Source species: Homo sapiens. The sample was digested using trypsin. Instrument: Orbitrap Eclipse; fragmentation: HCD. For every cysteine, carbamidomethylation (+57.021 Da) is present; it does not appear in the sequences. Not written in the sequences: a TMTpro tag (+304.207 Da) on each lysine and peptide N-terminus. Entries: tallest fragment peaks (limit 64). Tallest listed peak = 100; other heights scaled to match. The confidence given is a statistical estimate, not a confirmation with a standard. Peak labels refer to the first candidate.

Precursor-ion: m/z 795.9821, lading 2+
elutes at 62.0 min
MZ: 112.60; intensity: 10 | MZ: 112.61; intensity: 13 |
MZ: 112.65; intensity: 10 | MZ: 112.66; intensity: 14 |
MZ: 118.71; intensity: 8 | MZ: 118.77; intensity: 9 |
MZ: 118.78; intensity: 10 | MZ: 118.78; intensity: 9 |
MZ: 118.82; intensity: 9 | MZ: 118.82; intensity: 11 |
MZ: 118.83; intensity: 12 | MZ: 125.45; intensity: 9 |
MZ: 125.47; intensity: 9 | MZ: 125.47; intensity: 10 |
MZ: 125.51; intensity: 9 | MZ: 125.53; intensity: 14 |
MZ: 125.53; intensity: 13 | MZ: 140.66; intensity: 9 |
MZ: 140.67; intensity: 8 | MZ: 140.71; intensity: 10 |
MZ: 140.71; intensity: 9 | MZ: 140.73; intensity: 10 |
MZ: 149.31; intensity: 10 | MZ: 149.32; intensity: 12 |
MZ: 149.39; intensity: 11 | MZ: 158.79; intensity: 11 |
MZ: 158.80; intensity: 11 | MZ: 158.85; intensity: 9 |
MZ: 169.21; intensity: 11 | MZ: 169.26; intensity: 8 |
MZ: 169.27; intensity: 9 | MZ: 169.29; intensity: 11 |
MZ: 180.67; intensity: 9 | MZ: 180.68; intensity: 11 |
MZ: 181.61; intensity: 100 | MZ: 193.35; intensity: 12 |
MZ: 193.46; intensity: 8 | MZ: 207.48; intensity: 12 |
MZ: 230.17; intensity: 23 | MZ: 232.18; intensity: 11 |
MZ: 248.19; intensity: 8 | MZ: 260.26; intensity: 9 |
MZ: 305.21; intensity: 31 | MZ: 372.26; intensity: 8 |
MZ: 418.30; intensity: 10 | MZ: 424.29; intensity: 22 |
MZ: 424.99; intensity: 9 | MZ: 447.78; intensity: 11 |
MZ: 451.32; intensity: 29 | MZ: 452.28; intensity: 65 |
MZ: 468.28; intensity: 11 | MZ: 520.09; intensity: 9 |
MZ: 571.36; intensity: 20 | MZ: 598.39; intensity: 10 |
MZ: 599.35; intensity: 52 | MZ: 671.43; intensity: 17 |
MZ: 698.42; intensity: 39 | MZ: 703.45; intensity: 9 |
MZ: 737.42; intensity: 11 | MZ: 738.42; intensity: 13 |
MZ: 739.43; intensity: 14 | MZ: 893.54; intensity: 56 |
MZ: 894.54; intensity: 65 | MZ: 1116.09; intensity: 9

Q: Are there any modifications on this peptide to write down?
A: Negative.

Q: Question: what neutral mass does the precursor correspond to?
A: 1589.950 Da, from (m/z − 1.00728) × 2.

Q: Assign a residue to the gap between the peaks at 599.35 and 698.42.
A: A difference of 99.07 is observed; it matches valine (V), residue mass 99.07.

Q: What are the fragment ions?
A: y1 +K (451.32) | y2 +F (598.39) | y5 +PPT (893.54) | b1 +F (452.28) | b2 +F (599.35) | b3 +V (698.42) | a1 (424.29) | a2 (571.36) | intact tag (305.21)

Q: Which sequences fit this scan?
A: FFVPPTFK
Match confidence: probable

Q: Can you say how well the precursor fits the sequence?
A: The calculated value is m/z 795.9806, and the resulting error is +1.9 ppm.

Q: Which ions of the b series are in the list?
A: b1, b2 and b3.

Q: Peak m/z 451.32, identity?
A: The ion at m/z 451.32 is y1, corresponding to the last residue (K), charge 1+.

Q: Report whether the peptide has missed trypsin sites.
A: The peptide contains none.